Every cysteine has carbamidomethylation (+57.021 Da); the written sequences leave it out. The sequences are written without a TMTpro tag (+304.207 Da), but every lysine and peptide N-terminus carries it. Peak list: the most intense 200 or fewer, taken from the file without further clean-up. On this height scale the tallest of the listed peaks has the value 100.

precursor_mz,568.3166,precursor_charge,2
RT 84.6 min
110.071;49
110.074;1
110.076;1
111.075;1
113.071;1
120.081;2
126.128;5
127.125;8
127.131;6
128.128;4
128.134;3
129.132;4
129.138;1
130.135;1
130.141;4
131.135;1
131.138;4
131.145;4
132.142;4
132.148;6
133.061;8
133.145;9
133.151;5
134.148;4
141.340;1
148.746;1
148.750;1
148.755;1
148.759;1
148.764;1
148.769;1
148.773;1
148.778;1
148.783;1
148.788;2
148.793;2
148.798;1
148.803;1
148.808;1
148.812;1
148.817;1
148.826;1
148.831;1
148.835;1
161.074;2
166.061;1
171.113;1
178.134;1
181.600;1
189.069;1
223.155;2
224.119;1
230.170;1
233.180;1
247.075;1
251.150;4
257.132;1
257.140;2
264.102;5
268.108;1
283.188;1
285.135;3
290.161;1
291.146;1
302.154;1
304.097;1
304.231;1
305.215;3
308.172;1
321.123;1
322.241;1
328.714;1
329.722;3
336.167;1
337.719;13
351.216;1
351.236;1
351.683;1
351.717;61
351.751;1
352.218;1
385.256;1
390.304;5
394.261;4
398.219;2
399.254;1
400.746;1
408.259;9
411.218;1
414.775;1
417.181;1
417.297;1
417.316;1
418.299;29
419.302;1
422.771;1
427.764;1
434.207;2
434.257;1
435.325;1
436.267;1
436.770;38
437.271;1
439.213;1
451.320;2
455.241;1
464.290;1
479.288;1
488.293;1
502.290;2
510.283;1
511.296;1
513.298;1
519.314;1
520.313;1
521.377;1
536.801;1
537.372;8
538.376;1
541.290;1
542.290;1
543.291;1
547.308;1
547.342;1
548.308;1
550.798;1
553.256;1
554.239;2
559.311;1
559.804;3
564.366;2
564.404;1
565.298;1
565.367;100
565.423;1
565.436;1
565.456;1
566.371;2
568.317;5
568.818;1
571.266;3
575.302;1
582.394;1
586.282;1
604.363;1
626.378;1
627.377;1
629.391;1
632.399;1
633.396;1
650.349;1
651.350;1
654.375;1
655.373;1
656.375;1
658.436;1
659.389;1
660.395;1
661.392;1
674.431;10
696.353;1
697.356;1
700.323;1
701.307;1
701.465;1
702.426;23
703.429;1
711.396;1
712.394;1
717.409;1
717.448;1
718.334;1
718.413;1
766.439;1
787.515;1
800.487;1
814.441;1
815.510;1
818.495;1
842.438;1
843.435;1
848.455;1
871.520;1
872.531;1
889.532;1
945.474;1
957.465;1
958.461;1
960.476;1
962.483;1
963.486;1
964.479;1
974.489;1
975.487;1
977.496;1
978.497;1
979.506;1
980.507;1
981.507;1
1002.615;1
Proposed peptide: LFHLGMN (99%)
Modified residues: only the fixed ones
Theoretical neutral mass: 1134.6180 Da
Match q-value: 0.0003
Protein match: Sulfide:quinone oxidoreductase, mitochondrial (Sqor, Q9R112)
Position in protein: 444-450
Observed mass: 1134.619 Da
Marked peaks: y2 (264.10); y3 (321.12); y4 (434.21); y5 (571.27); y6 (718.33); b1 (418.30); b2 (565.37); b3 (702.43); b4 (815.51); b4²⁺ (408.26); b5 (872.53); b5²⁺ (436.77); b6²⁺ (502.29); y2-NH3 (247.08); y3-NH3 (304.10); y4-NH3 (417.18); y5-NH3 (554.24); y6-NH3 (701.31); b4-H2O²⁺ (399.25); b5-H2O²⁺ (427.76); a1 (390.30); a2 (537.37); a3 (674.43); a4 (787.52); precursor-H2O²⁺ (559.31); precursor-NH3²⁺ (559.80); precursor²⁺ (568.32); int GM-CO (161.07); int LG (171.11); int GM (189.07); int HL-CO (223.16); int HL (251.15); int FH-CO (257.14); int FH (285.14); int LGM (302.15); int HLG (308.17); int FHL (398.22); int HLGM (439.21); int FHLG (455.24); immonium H (110.07); immonium F (120.08); tag ion (305.22); reporter ion (126.13); reporter ion (127.13); reporter ion (127.13); reporter ion (128.13); reporter ion (128.13); reporter ion (129.13); reporter ion (129.14); reporter ion (130.14); reporter ion (130.14); reporter ion (131.14); reporter ion (131.14); reporter ion (131.15); reporter ion (132.14); reporter ion (132.15); reporter ion (133.15); reporter ion (133.15); reporter ion (134.15); immonium H isotope (111.08); b1 isotope (419.30); b5²⁺ isotope (437.27); a2 isotope (538.38); precursor²⁺ isotope (568.82); b3 isotope (703.43)

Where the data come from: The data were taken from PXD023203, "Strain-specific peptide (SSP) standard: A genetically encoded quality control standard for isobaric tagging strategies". Derived from Mus musculus. Recorded for this sample: material: liver; mixed channels: liver from 8 mouse strains (129S1/SvImJ, A/J, C57BL/6J, CAST/EiJ, NOD/ShiLtJ, NZO/HlLtJ, PWK/PhJ, WSB/EiJ). The proteins had been digested by trypsin. Peptides were fragmented with HCD and the spectra were recorded on Orbitrap Eclipse.